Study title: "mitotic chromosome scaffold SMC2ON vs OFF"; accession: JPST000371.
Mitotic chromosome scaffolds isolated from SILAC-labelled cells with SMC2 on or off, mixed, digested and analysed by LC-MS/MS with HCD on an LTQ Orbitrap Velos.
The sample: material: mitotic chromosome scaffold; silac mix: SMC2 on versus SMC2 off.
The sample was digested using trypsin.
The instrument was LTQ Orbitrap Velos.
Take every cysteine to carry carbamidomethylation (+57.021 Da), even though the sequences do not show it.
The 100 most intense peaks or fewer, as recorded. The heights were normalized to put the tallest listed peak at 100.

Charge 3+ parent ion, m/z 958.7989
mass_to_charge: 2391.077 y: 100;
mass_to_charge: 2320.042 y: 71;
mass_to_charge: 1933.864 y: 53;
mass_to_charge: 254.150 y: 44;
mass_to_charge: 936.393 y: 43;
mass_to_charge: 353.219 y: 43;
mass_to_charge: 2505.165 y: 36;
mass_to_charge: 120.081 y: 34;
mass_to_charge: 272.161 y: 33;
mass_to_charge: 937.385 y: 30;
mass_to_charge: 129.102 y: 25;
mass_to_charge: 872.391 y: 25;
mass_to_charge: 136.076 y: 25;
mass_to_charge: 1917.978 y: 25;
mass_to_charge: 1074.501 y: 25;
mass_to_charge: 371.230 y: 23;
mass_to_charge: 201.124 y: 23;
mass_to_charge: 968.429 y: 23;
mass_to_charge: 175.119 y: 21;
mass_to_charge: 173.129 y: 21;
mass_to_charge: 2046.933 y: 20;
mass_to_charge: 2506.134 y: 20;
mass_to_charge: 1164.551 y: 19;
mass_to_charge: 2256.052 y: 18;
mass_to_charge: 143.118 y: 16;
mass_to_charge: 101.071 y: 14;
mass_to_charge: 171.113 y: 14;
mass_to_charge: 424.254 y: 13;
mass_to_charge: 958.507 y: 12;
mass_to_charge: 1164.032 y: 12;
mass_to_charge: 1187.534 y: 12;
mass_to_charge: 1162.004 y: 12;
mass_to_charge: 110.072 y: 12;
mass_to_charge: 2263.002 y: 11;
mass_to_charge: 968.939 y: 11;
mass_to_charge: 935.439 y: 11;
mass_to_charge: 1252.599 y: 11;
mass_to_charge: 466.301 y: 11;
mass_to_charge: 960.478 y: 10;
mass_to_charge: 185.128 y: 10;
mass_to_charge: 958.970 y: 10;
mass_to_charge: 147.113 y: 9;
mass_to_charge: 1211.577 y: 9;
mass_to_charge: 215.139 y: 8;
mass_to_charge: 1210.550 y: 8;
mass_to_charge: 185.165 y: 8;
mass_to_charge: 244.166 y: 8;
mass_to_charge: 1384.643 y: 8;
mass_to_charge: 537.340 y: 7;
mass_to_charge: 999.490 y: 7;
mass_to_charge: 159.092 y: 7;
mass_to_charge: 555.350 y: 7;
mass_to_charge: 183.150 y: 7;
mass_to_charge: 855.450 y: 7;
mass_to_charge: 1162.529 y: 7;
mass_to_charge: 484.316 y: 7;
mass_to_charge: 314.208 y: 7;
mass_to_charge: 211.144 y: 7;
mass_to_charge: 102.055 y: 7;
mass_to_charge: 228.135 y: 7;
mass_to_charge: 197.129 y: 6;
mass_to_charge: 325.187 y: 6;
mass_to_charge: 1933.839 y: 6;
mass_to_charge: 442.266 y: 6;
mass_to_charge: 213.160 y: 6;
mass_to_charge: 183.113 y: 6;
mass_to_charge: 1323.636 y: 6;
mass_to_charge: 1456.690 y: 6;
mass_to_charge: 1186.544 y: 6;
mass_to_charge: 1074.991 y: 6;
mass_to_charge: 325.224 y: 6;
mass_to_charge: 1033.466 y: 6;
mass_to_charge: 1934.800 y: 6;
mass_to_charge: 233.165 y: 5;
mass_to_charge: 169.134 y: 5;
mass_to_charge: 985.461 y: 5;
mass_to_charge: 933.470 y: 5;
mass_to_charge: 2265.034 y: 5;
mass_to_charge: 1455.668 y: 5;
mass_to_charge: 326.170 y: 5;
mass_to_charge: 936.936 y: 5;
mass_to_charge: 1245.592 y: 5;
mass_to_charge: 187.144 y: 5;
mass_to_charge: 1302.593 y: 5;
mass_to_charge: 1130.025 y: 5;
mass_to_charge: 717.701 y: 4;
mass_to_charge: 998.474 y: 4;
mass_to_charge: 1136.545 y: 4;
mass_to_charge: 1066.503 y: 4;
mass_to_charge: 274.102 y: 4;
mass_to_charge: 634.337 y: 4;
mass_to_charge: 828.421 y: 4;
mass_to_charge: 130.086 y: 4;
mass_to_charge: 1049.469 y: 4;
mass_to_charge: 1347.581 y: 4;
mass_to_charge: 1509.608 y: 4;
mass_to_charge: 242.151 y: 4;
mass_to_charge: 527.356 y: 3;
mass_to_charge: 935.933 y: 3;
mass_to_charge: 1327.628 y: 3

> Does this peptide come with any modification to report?
Yes. Modification(s): oxidation on M21.

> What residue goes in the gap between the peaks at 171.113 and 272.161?
Gap 101.048: threonine (T), residue mass 101.048.

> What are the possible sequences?
GITVLAGDTLPIDVYCHIPIM[Oxidation]CEDR
Est. probability: 99%

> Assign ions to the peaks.
m/z 102.055: imm(E)
m/z 110.072: imm(H)
m/z 136.076: imm(Y)
m/z 143.118: a2
m/z 171.113: b2
m/z 173.129: int TV-CO
m/z 175.119: y1
m/z 183.113: int TV-H2O
m/z 183.150: int LP-CO
m/z 185.128: int LA
m/z 185.165: int VL-CO
m/z 187.144: int IT-CO
m/z 197.129: int IT-H2O
m/z 201.124: int TV
m/z 211.144: int LP
m/z 213.160: int VL
m/z 215.139: int IT
m/z 242.151: int LAG
m/z 244.166: a3
m/z 254.150: b3-H2O
m/z 272.161: b3
m/z 274.102: int GDT
m/z 314.208: int ITV
m/z 326.170: int PID
m/z 353.219: b4-H2O
m/z 371.230: b4
m/z 466.301: b5-H2O
m/z 484.316: b5
m/z 527.356: a6
m/z 537.340: b6-H2O
m/z 555.350: b6
m/z 872.391: y7-CH4SO
m/z 936.393: y7
m/z 1049.469: y8
m/z 1074.501: y17 2+
m/z 1186.544: y9
m/z 1187.534: y20-NH3 2+
m/z 1933.864: y15
m/z 2046.933: y16
m/z 2256.052: y19-CH4SO
m/z 2263.002: y18
m/z 2320.042: y19
m/z 2391.077: y20

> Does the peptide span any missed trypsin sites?
No, none.

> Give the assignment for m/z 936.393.
The peak at m/z 936.393 is assigned to y7, which represents the last 7 residues (PIMCEDR), charge 1+.